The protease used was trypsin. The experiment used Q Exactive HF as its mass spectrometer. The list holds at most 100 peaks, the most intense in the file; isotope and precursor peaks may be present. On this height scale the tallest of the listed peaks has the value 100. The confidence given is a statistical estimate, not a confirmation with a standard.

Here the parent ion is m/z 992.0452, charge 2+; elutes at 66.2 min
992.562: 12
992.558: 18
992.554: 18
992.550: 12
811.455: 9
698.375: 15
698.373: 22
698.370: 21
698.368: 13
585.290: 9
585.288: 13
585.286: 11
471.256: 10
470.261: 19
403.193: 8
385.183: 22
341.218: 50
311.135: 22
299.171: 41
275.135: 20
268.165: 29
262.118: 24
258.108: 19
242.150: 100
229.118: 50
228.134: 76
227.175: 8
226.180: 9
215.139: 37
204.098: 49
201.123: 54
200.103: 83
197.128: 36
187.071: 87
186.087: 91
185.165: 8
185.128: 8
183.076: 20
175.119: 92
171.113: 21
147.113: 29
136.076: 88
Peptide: GALVEDIINTVAITAVQAQG
How sure: 90%
Mods: none | Error: +3.7 ppm | Intensity explained: 40% | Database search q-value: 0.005 | Neutral mass: 1982.076 Da | Order not fixed by the main ion series: G1-L3, N9-V16, Q19-G20
Interpreted peaks: 242.150: b3, 186.087: y2-H2O, 187.071: y2-NH3, 341.218: b4, 204.098: y2, 299.171: AVQ internal, 698.373: b7, 385.183: y4-H2O, 275.135: y3, 470.261: b5, 258.108: y3-NH3, 585.288: b6, 811.455: b8, 403.193: y4